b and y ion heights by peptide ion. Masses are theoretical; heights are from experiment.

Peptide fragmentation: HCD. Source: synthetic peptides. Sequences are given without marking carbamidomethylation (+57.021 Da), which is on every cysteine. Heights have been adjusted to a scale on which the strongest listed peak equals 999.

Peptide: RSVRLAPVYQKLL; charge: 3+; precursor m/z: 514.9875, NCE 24
m/z: 132.102, h: 79, ann: y(1)
m/z: 245.186, h: 254, ann: y(2)
m/z: 342.219, h: 16, ann: b(6)++
m/z: 373.281, h: 48, ann: y(3)
m/z: 440.280, h: 95, ann: b(8)++
m/z: 521.811, h: 301, ann: b(9)++
m/z: 585.841, h: 730, ann: b(10)++
m/z: 649.888, h: 999, ann: b(11)++
m/z: 706.430, h: 48, ann: b(12)++

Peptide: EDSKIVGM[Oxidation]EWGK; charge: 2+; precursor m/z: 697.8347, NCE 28
m/z: 147.113, h: 102, ann: y(1)
m/z: 204.134, h: 316, ann: y(2)
m/z: 245.077, h: 82, ann: b(2)
m/z: 332.109, h: 51, ann: b(3)
m/z: 390.214, h: 357, ann: y(3)
m/z: 460.204, h: 194, ann: b(4)
m/z: 519.256, h: 122, ann: y(4)
m/z: 532.284, h: 153, ann: y(9)++
m/z: 573.288, h: 438, ann: b(5)
m/z: 575.800, h: 887, ann: y(10)++
m/z: 624.782, h: 10, ann: b(11)++
m/z: 633.313, h: 122, ann: y(11)++
m/z: 672.356, h: 285, ann: b(6)
m/z: 723.313, h: 918, ann: y(6)
m/z: 729.378, h: 20, ann: b(7)
m/z: 822.381, h: 999, ann: y(7)
m/z: 876.413, h: 10, ann: b(8)
m/z: 935.466, h: 714, ann: y(8)
m/z: 1005.456, h: 102, ann: b(9)
m/z: 1063.560, h: 82, ann: y(9)
m/z: 1150.593, h: 20, ann: y(10)
m/z: 1191.535, h: 51, ann: b(10)
m/z: 1248.557, h: 51, ann: b(11)

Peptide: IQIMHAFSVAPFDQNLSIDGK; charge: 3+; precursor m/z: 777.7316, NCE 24
m/z: 147.113, h: 120, ann: y(1)
m/z: 204.134, h: 90, ann: y(2)
m/z: 242.150, h: 90, ann: b(2)
m/z: 319.161, h: 130, ann: y(3)
m/z: 355.234, h: 40, ann: b(3)
m/z: 464.739, h: 50, ann: b(8)++
m/z: 514.273, h: 70, ann: b(9)++
m/z: 519.277, h: 100, ann: y(5)
m/z: 549.792, h: 80, ann: b(10)++
m/z: 598.318, h: 30, ann: b(11)++
m/z: 617.309, h: 999, ann: y(11)++
m/z: 632.361, h: 40, ann: y(6)
m/z: 652.828, h: 160, ann: y(12)++
m/z: 694.370, h: 30, ann: b(6)
m/z: 702.362, h: 50, ann: y(13)++
m/z: 745.878, h: 50, ann: y(14)++
m/z: 841.439, h: 100, ann: b(7)
m/z: 850.417, h: 40, ann: b(15)++
m/z: 874.463, h: 60, ann: y(8)
m/z: 906.959, h: 50, ann: b(16)++
m/z: 928.471, h: 130, ann: b(8)
m/z: 989.490, h: 130, ann: y(9)
m/z: 1027.539, h: 130, ann: b(9)
m/z: 1045.522, h: 50, ann: y(19)++
m/z: 1098.576, h: 519, ann: b(10)
m/z: 1136.558, h: 80, ann: y(10)
m/z: 1233.611, h: 599, ann: y(11)
m/z: 1304.648, h: 40, ann: y(12)
m/z: 1342.698, h: 30, ann: b(12)

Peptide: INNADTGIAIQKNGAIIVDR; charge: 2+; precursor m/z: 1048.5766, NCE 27
m/z: 175.119, h: 999, ann: y(1)
m/z: 389.214, h: 666, ann: y(3)
m/z: 502.298, h: 666, ann: y(4)
m/z: 743.441, h: 999, ann: y(7)
m/z: 1113.637, h: 666, ann: y(10)
m/z: 1297.759, h: 666, ann: y(12)

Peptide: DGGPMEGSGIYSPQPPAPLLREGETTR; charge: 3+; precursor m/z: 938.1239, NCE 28
m/z: 175.119, h: 65, ann: y(1)
m/z: 230.077, h: 22, ann: b(3)
m/z: 327.130, h: 33, ann: b(4)
m/z: 377.214, h: 43, ann: y(3)
m/z: 458.170, h: 87, ann: b(5)
m/z: 563.278, h: 43, ann: y(5)
m/z: 586.325, h: 54, ann: y(10)++
m/z: 587.213, h: 87, ann: b(6)
m/z: 621.844, h: 22, ann: y(11)++
m/z: 670.370, h: 54, ann: y(12)++
m/z: 692.321, h: 22, ann: y(6)
m/z: 718.896, h: 434, ann: y(13)++
m/z: 731.266, h: 33, ann: b(8)
m/z: 788.288, h: 33, ann: b(9)
m/z: 831.452, h: 402, ann: y(15)++
m/z: 874.968, h: 380, ann: y(16)++
m/z: 956.500, h: 640, ann: y(17)++
m/z: 1013.042, h: 119, ann: y(18)++
m/z: 1041.553, h: 434, ann: y(19)++
m/z: 1085.069, h: 271, ann: y(20)++
m/z: 1113.579, h: 999, ann: y(21)++
m/z: 1178.101, h: 326, ann: y(22)++
m/z: 1243.621, h: 76, ann: y(23)++

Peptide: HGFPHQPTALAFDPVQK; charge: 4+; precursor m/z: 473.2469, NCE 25
m/z: 147.113, h: 60, ann: y(1)
m/z: 195.088, h: 30, ann: b(2)
m/z: 236.150, h: 210, ann: y(4)++
m/z: 275.171, h: 100, ann: y(2)
m/z: 293.663, h: 50, ann: y(5)++
m/z: 342.156, h: 30, ann: b(3)
m/z: 352.667, h: 110, ann: b(6)++
m/z: 367.198, h: 120, ann: y(6)++
m/z: 374.240, h: 60, ann: y(3)
m/z: 401.193, h: 10, ann: b(7)++
m/z: 402.716, h: 20, ann: y(7)++
m/z: 451.717, h: 190, ann: b(8)++
m/z: 471.293, h: 869, ann: y(4)
m/z: 487.236, h: 999, ann: b(9)++
m/z: 543.778, h: 959, ann: b(10)++
m/z: 576.268, h: 40, ann: b(5)
m/z: 579.296, h: 879, ann: b(11)++
m/z: 586.320, h: 330, ann: y(5)
m/z: 652.830, h: 40, ann: b(12)++
m/z: 704.326, h: 160, ann: b(6)
m/z: 710.344, h: 80, ann: b(13)++
m/z: 733.388, h: 300, ann: y(6)
m/z: 804.425, h: 160, ann: y(7)
m/z: 973.464, h: 30, ann: b(9)

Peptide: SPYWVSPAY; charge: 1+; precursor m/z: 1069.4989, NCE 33
m/z: 182.081, h: 30, ann: y(1)
m/z: 185.092, h: 380, ann: b(2)
m/z: 253.118, h: 70, ann: y(2)
m/z: 348.155, h: 999, ann: b(3)
m/z: 350.171, h: 300, ann: y(3)
m/z: 437.203, h: 250, ann: y(4)
m/z: 534.235, h: 599, ann: b(4)
m/z: 633.303, h: 350, ann: b(5)
m/z: 720.335, h: 90, ann: b(6)

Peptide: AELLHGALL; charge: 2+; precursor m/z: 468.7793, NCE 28
m/z: 132.102, h: 659, ann: y(1)
m/z: 201.087, h: 440, ann: b(2)
m/z: 245.186, h: 200, ann: y(2)
m/z: 311.171, h: 20, ann: b(6)++
m/z: 314.171, h: 80, ann: b(3)
m/z: 346.690, h: 90, ann: b(7)++
m/z: 368.739, h: 20, ann: y(7)++
m/z: 403.232, h: 20, ann: b(8)++
m/z: 427.255, h: 10, ann: b(4)
m/z: 510.303, h: 210, ann: y(5)
m/z: 564.314, h: 120, ann: b(5)
m/z: 621.336, h: 190, ann: b(6)
m/z: 623.388, h: 130, ann: y(6)
m/z: 692.373, h: 999, ann: b(7)
m/z: 736.472, h: 420, ann: y(7)
m/z: 805.457, h: 599, ann: b(8)
m/z: 865.514, h: 60, ann: y(8)

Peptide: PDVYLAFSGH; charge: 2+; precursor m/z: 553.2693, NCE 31
m/z: 156.077, h: 330, ann: y(1)
m/z: 213.087, h: 999, ann: b(2)
m/z: 300.130, h: 300, ann: y(3)
m/z: 312.155, h: 639, ann: b(3)
m/z: 447.199, h: 350, ann: y(4)
m/z: 475.219, h: 170, ann: b(4)
m/z: 518.236, h: 589, ann: y(5)
m/z: 588.303, h: 70, ann: b(5)
m/z: 631.320, h: 460, ann: y(6)
m/z: 659.340, h: 40, ann: b(6)
m/z: 794.383, h: 509, ann: y(7)
m/z: 893.440, h: 270, ann: b(8)
m/z: 1008.479, h: 150, ann: y(9)

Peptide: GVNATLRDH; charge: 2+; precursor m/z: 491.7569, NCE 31
m/z: 156.077, h: 659, ann: y(1)
m/z: 157.097, h: 450, ann: b(2)
m/z: 271.104, h: 230, ann: y(2)
m/z: 271.140, h: 539, ann: b(3)
m/z: 321.172, h: 60, ann: y(5)++
m/z: 342.177, h: 110, ann: b(4)
m/z: 356.690, h: 150, ann: y(6)++
m/z: 413.712, h: 949, ann: y(7)++
m/z: 414.222, h: 320, ann: b(8)++
m/z: 427.205, h: 210, ann: y(3)
m/z: 443.225, h: 50, ann: b(5)
m/z: 463.246, h: 90, ann: y(8)++
m/z: 540.289, h: 470, ann: y(4)
m/z: 556.309, h: 40, ann: b(6)
m/z: 641.337, h: 999, ann: y(5)
m/z: 712.374, h: 659, ann: y(6)
m/z: 826.417, h: 979, ann: y(7)
m/z: 827.437, h: 470, ann: b(8)

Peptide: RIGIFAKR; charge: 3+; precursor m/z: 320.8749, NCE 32
m/z: 175.119, h: 999, ann: y(1)
m/z: 187.629, h: 30, ann: y(3)++
m/z: 261.163, h: 60, ann: y(4)++
m/z: 270.192, h: 80, ann: b(2)
m/z: 303.214, h: 370, ann: y(2)
m/z: 327.214, h: 899, ann: b(3)
m/z: 374.251, h: 699, ann: y(3)
m/z: 440.298, h: 420, ann: b(4)
m/z: 521.319, h: 400, ann: y(4)
m/z: 587.366, h: 40, ann: b(5)
m/z: 691.425, h: 10, ann: y(6)

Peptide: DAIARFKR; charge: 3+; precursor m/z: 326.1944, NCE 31
m/z: 175.119, h: 260, ann: y(1)
m/z: 187.071, h: 70, ann: b(2)
m/z: 303.214, h: 30, ann: y(2)
m/z: 303.695, h: 30, ann: y(4)++
m/z: 339.214, h: 819, ann: y(5)++
m/z: 395.756, h: 999, ann: y(6)++
m/z: 431.275, h: 210, ann: y(7)++
m/z: 450.282, h: 80, ann: y(3)